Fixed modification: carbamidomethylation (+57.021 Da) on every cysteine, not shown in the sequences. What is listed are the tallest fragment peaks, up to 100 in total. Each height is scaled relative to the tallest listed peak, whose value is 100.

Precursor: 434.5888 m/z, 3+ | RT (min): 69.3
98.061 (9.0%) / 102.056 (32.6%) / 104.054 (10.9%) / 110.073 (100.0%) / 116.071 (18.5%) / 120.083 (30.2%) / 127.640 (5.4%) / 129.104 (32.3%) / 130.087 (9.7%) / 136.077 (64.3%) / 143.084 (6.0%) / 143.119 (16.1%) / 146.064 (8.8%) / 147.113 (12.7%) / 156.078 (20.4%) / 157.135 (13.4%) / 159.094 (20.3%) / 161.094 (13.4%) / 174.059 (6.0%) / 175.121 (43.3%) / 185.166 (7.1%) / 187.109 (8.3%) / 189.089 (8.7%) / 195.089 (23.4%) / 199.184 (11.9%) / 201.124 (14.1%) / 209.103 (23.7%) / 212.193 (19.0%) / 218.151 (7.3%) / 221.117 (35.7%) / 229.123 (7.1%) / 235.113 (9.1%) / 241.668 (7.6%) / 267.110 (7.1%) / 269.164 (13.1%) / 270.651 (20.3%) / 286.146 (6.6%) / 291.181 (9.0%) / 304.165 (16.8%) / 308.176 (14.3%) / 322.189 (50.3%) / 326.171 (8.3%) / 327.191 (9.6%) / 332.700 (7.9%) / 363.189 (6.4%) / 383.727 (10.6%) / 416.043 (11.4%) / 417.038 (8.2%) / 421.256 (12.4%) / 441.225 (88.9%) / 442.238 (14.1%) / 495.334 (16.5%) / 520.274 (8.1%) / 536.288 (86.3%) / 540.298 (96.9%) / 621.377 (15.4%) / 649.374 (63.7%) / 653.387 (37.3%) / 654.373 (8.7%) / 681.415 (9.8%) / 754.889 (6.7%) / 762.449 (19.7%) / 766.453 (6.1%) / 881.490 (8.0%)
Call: HGILDILVHER
Confidence: confident
Mods: none; Elemental formula: C58H96N18O16; Matched intensity: 57%; Bond coverage: 9 of 10; Source protein: Protein ELYS (AHCTF1, Q8WYP5); Location: 443-453; Measured neutral mass: 1300.745 Da
What each peak is:
- imm(E), 102.06
- imm(H), 110.07
- y1, 175.12
- b2, 195.09
- int LD-28, 201.12
- y3(2+), 221.12
- int LD, 229.12
- int HE, 267.11
- y4(2+), 270.65
- y2-18, 286.15
- y2, 304.17
- b3, 308.18
- y5(2+), 327.19
- y6(2+), 383.73
- b4, 421.26
- y3, 441.23
- b5, 536.29
- y4, 540.30
- a6, 621.38
- b6, 649.37
- y5, 653.39
- b7, 762.45
- y6, 766.45
- y7, 881.49

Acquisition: The sample is from Homo sapiens. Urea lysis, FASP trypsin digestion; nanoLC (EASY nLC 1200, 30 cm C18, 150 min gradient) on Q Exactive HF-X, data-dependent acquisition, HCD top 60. Sample details: strain: HK-2; material: cells. The proteins had been digested by trypsin. Dissociation method: HCD.